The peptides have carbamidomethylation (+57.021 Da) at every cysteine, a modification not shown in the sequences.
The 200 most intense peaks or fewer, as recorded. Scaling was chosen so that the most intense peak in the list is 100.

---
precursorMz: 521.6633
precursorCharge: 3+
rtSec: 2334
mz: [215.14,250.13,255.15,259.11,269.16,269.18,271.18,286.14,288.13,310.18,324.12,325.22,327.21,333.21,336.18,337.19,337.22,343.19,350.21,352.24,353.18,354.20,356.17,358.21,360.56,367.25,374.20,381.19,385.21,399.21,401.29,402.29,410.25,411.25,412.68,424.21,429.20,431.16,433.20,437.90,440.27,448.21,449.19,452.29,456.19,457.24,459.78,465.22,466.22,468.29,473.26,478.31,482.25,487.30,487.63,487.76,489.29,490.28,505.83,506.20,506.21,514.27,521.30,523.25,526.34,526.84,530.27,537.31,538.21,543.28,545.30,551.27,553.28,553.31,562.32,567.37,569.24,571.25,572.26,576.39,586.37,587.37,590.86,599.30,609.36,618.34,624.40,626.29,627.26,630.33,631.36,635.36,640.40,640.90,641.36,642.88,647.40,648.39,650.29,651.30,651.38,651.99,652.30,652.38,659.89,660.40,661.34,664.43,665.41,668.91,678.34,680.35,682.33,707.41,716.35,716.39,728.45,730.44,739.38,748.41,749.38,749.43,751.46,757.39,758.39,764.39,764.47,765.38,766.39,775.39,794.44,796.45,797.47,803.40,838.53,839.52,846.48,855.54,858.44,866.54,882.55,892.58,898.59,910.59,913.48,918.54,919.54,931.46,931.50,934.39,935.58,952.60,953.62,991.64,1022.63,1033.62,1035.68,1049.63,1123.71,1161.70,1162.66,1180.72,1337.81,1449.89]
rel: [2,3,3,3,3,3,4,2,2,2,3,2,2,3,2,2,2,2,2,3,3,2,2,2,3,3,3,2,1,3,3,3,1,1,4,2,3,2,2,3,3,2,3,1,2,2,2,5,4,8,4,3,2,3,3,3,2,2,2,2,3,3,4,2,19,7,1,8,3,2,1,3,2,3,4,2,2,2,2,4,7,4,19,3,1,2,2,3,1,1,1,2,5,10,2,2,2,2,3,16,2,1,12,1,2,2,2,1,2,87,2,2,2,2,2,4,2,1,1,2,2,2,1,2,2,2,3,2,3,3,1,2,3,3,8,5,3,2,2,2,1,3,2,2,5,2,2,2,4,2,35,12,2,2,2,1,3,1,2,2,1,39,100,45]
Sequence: LLGVEVPIRGQIIR [confident, 99%]
Modifications: none
Monoisotopic mass: 1561.9668 Da
Error: +0.8 ppm
Intensity explained: 42%
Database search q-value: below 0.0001
Protein: NADH-quinone oxidoreductase subunit D (nuoD, Q9A6X4)
Residues: 91-104
Species: Caulobacter vibrioides
Measured neutral mass: 1561.968 Da
Order not fixed by the main ion series: I8-R9, G10-Q11, I12-R14
Ions assigned:
271.18 → y2-NH3+
286.14 → GVE internal
327.21 → IRG internal
385.21 → GVEV internal
401.29 → y3+
468.29 → y8-NH3++
526.34 → y9++
526.84 → y9++ iso1
586.37 → y5+
587.37 → y5+ iso1
590.86 → y10++
640.40 → y11++
659.89 → y12-H2O++
660.40 → y12-NH3++
665.41 → PIRGQI internal
668.91 → y12++
838.53 → y7-NH3+
839.52 → y7-NH3+ iso1
855.54 → y7+
935.58 → y8-NH3+
952.60 → y8+
1180.72 → y10+
1449.89 → y13+

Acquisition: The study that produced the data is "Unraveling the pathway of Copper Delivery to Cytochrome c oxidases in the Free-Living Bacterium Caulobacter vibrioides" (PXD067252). Derived from Caulobacter vibrioides NA1000. Recorded for this sample: strain: NA1000; material: whole cells. The protease here was trypsin. Source instrument: timsTOF Pro.